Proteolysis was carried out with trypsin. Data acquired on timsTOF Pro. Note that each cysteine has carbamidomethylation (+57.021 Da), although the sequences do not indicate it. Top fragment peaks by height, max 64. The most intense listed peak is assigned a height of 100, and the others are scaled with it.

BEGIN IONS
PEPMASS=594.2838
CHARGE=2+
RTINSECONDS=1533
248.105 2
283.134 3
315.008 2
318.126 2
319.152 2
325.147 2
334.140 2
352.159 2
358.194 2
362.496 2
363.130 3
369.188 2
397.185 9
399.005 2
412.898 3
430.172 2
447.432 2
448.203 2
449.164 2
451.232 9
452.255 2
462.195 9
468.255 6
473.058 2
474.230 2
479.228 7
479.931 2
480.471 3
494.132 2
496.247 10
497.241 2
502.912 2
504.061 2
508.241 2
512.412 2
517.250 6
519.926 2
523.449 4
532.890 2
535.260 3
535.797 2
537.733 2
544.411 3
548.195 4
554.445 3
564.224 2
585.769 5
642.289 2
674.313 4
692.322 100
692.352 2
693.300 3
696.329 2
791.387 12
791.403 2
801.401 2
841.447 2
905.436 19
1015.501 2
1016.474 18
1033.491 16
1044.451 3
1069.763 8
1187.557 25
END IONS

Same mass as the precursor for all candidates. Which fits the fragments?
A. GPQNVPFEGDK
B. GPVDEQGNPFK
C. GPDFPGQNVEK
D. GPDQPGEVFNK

A = GPQNVPFEGDK. b and y ions that find a matching peak: 8 for A, 2 for B, 2 for C and 2 for D.

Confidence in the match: 0.99
Fragment assignments:
692.322  y6
905.436  y8
1016.474  y9-17
1033.491  y9
791.387  y7
496.247  b5
397.185  b4
479.228  b5-17
468.255  a5
517.250  y9^2+
585.769  precursor-17^2+
674.313  y6-18
449.164  int FEGD
334.140  int FEG
369.188  a4
508.241  y9-18^2+
448.203  y4